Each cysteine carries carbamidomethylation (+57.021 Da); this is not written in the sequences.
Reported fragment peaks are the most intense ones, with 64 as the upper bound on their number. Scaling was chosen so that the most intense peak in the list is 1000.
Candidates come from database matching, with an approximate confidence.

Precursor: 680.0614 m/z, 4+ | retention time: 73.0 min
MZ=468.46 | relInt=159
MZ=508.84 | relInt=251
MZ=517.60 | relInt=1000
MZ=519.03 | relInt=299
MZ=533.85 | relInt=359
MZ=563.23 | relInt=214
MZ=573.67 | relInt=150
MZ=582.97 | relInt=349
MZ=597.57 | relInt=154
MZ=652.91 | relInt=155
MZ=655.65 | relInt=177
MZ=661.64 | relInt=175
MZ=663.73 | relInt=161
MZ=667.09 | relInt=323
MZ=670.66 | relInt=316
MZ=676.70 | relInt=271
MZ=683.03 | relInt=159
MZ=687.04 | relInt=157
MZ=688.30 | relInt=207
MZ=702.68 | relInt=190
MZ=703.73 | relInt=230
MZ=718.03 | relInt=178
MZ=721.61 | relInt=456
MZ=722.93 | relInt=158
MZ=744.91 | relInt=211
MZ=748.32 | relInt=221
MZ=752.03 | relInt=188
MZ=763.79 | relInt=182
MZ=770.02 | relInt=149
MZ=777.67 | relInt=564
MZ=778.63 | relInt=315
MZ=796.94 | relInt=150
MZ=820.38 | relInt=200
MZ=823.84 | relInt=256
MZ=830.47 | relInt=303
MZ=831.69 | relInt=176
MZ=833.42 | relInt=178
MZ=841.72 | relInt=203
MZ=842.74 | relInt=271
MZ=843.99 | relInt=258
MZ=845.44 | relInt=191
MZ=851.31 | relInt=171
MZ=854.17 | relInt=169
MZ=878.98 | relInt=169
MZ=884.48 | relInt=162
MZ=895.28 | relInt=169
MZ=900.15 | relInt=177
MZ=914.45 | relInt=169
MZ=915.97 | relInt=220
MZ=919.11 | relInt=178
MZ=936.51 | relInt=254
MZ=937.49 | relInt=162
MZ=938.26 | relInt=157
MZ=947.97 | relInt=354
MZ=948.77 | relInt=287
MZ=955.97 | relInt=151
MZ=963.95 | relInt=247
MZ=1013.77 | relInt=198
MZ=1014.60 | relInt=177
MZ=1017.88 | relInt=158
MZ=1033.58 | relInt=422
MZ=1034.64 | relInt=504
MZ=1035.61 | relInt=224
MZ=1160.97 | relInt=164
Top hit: IGDWQHAQNIM[Oxidation]DQMPPYYAASHK
Estimated confidence: 75%
Lower-ranked matches: IGDWQHAQNIMDQM[Oxidation]PPYYAASHK (10%)
Species: Homo sapiens | Precursor neutral mass: 2716.216 Da
Fragment annotation, taking the likeliest candidate: 517.60 (y(9)++), 777.67 (b(13)++), 936.51 (y(8) or b(8)), 1033.58 (y(9))

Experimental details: Organism(s): Homo sapiens. Conditions of this sample: strain: HEK293 Flp-In T-REx; material: centrosome-nucleus complexes; extract: streptavidin pull-down (BioID). Digested with trypsin. Mass spectrometer: Orbitrap Fusion. Fragmentation method: CID. Expect fragment mass errors of up to 0.5 m/z.